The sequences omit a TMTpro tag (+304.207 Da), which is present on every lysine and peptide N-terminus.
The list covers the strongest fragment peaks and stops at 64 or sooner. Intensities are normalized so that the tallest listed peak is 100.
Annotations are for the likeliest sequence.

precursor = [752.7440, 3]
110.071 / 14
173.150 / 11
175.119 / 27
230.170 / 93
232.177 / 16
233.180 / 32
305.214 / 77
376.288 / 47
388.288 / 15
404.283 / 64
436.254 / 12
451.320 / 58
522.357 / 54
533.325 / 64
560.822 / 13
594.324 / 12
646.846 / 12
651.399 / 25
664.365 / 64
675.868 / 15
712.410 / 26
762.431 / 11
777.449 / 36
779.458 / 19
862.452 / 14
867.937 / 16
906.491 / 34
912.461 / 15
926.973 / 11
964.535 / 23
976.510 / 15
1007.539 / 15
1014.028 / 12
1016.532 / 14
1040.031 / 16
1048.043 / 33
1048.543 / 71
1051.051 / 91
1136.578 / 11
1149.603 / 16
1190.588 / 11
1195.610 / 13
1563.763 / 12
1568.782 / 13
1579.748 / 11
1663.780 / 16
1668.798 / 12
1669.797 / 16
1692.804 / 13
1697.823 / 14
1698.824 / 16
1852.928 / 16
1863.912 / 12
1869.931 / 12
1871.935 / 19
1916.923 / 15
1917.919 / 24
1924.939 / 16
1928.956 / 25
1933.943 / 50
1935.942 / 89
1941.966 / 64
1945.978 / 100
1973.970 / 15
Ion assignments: {"y1": 451.320, "y2": 522.357, "y3": 651.399, "y4": 779.458, "y6": 964.535, "y7(2+)": 560.822, "y9(2+)": 675.868, "y12(2+)": 862.452, "y13": 1852.928, "y13(2+)": 926.973, "b1": 404.283, "b2": 533.325, "b3": 664.365, "b4": 777.449, "b5": 906.491, "b6": 1007.539, "b7": 1136.578, "b8(2+)": 646.846, "b12(2+)": 867.937, "y4-17": 762.431, "a1": 376.288, "whole tag": 305.214}
Peptide: VEMLETERGQQEAK, very high
Elemental formula: C83[13C]14H164N22[15N]4O32S | Precursor mass error: +1.1 ppm | Share of listed intensity explained: 38% | Taxon: Homo sapiens | Precursor neutral mass: 2255.210 Da

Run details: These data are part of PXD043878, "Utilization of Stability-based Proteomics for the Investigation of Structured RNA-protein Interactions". Species: Homo sapiens. The sample: strain: LNCaP; material: nuclear lysate. The digesting enzyme was trypsin. Fragmentation: HCD; instrument: Orbitrap Exploris 480.